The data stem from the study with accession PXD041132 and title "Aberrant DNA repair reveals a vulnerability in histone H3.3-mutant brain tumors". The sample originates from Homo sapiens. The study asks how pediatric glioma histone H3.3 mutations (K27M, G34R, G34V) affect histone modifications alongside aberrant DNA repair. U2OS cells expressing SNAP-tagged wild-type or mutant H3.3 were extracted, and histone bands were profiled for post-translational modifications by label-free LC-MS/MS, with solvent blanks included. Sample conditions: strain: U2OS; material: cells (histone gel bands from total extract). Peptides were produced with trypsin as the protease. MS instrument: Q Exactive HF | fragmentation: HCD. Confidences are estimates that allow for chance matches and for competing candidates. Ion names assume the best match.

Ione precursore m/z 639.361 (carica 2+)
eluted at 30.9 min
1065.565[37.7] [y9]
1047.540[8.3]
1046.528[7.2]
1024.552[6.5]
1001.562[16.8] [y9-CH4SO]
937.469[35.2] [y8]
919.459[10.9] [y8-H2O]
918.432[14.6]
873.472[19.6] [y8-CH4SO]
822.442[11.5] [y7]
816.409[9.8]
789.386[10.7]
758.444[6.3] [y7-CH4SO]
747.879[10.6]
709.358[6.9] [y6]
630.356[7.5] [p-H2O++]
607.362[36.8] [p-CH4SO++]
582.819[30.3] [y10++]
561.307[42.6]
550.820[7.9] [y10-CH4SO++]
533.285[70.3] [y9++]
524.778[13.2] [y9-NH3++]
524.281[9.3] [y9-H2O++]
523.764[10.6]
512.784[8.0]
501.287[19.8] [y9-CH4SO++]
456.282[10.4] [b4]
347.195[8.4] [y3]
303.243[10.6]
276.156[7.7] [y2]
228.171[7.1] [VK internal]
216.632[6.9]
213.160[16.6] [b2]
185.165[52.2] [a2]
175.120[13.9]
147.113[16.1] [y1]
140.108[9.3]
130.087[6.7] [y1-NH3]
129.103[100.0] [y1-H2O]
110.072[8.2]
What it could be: {"IVKDLM(+15.99)SKAEK": "firm, 99%"}
PTMs: oxidation on M6
Chemical formula: C55H100N14O18S
Explained intensity: 76%
Backbone bonds with an ion: 8 of 10
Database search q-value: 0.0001
Source protein: Phosphoglycerate kinase 1 (PGK1, P00558)
Residues: 265-275
Organism: Homo sapiens
Precursor neutral mass: 1276.707 Da
Stretches of unproven order: M6-K8